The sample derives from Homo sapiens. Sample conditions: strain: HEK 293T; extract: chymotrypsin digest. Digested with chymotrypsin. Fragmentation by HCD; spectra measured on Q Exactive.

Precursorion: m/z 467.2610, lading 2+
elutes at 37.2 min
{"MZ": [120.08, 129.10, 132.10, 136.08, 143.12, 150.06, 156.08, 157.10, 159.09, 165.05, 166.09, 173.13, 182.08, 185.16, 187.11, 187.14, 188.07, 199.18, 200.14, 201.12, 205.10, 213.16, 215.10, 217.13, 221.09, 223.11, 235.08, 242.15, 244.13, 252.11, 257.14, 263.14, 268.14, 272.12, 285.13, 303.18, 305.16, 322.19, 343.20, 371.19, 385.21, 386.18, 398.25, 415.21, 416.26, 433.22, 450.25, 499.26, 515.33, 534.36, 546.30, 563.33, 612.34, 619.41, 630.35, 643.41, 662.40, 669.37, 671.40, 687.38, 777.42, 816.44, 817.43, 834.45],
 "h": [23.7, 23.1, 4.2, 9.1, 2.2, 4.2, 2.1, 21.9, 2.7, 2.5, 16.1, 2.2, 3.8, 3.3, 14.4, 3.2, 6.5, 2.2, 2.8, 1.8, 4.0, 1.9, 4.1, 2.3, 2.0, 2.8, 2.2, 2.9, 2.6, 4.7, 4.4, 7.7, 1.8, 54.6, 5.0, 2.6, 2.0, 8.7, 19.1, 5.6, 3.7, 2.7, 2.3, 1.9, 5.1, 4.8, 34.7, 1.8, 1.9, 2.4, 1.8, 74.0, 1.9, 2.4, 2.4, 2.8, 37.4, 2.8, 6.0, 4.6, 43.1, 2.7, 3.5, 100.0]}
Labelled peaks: 834.45 = y7, 563.33 = y4, 272.12 = b3, 777.42 = y6, 662.40 = y5, 450.25 = y3, 120.08 = imm(F), 129.10 = a2, 157.10 = b2, 343.20 = a4, 166.09 = y1, 187.11 = DV-28 internal, 322.19 = y2, 371.19 = b4, 433.22 = y3-17, 215.10 = DV internal, 385.21 = GDVI internal, 185.16 = VI-28 internal, 242.15 = IQ internal, 816.44 = y7-18, 244.13 = a3, 398.25 = IQR internal, 305.16 = y2-17, 213.16 = VI internal, 546.30 = y4-17
Candidate sequences:
1) VGDVIQRF, 0.99
Mods: none
Theoretical neutral mass: 932.5080 Da
Precursor mass error: -0.6 ppm
Matched intensity: 80%
Backbone bonds with an ion: 7 of 7
Protein match: Nucleoside diphosphate kinase, mitochondrial (NME4, O00746)
Position in protein: 54-61
Measured neutral mass: 932.507 Da